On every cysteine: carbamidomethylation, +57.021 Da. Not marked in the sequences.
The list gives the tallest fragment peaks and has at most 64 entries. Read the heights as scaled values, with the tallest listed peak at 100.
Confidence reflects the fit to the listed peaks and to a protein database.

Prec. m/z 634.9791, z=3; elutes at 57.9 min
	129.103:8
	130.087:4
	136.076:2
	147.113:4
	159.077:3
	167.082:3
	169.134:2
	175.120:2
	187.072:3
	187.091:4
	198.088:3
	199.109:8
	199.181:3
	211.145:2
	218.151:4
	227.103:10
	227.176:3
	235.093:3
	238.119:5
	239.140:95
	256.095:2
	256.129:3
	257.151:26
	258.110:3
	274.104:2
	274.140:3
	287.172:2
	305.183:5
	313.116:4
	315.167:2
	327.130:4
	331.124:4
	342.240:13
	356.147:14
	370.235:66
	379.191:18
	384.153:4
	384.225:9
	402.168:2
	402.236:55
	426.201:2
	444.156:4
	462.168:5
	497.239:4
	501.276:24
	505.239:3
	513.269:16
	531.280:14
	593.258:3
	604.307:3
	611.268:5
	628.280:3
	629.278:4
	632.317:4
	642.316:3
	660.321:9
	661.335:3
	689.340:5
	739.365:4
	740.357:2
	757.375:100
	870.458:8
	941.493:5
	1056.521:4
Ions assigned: 147.113 [y1 +K] | 218.151 [y2 +A] | 305.183 [y3 +S] | 402.236 [y4 +P] | 531.280 [y5 +E] | 660.321 [y6 +E] | 757.375 [y7 +P] | 379.191 [y7++] | 870.458 [y8 +L] | 941.493 [y9 +A] | 1056.521 [y10 +D] | 257.151 [b2 +[Acetyl]-TL] | 370.235 [b3 +L] | 501.276 [b4 +M] | 632.317 [b5 +M] | 689.340 [b6 +G] | 129.103 [y1-H2O] | 130.087 [y1-NH3] | 287.172 [y3-H2O] | 384.225 [y4-H2O] | 513.269 [y5-H2O] | 642.316 [y6-H2O] | 739.365 [y7-H2O] | 239.140 [b2-H2O] | 342.240 [a3] | 159.077 [int. SA] | 187.072 [int. AD] | 199.109 [int. PE-CO] | 199.181 [int. LL-CO] | 211.145 [int. LP] | 227.103 [int. PE] | 227.176 [int. LL] | 238.119 [int. PSA-H2O] | 256.095 [int. SAD-H2O] | 256.129 [int. PSA] | 258.110 [int. ADA] | 274.104 [int. SAD] | 331.124 [int. GSAD] | 356.147 [int. PEE] | 611.268 [int. PEEPSA]
Best hit: [Acetyl]-TLLMMGSADALPEEPSAK
Certainty: very high
PTMs: acetylation on the N-terminus | Formula: C81H135N19O29S2 | Calculated mass: 1901.9115 Da | Error: +2.1 ppm | Share of listed intensity explained: 89% | Cleavages seen: 15 of 17 | Protein: Ubiquitin carboxyl-terminal hydrolase 14 (USP14, P54578) | Protein positions: 68-85 | Protein's organism: Homo sapiens

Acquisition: The sample is from Homo sapiens. Fragmentation: HCD.